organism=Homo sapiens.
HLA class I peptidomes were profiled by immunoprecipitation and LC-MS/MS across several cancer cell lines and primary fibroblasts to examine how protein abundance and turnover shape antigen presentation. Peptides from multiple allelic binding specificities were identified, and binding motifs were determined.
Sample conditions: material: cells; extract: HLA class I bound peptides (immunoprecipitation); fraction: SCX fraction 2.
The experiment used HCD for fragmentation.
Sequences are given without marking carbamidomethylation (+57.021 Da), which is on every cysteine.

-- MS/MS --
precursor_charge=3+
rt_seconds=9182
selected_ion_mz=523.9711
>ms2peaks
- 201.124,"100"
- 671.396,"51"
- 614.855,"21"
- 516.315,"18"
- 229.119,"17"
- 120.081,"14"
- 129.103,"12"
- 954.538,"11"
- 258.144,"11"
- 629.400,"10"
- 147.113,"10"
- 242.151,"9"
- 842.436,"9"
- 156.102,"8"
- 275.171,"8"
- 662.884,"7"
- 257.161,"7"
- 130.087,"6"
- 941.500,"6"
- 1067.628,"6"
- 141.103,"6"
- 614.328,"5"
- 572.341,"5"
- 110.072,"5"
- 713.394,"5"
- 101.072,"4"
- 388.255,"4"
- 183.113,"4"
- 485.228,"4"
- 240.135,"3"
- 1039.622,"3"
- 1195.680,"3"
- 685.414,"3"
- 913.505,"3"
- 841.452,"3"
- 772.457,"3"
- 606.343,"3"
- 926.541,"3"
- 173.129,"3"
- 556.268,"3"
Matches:
* DIITRENVLGALQK: 99%
Modifications: none
Chemical formula: C68H120N20O22
Mass error: +1.8 ppm
Share of listed intensity explained: 77%
Backbone bonds with an ion: 8 of 13
Species: Homo sapiens
Precursor neutral mass: 1568.891 Da
Residues the ladder does not order: D1-I2, T4-N7, G10-A11
Peak annotations: imm. Q at 101.072 | y1-H2O at 129.103 | y1-NH3 at 130.087 | y1 at 147.113 | a2 at 201.124 | b2 at 229.119 | int. LQ at 242.151 | y2-H2O at 257.161 | y2-NH3 at 258.144 | y2 at 275.171 | y3 at 388.255 | y5 at 516.315 | y11-NH3^2+ at 606.343 | y11^2+ at 614.855 | y6 at 629.400 | y12-NH3^2+ at 662.884 | y12^2+ at 671.396 | b7 at 842.436 | a8 at 913.505 | b8 at 941.500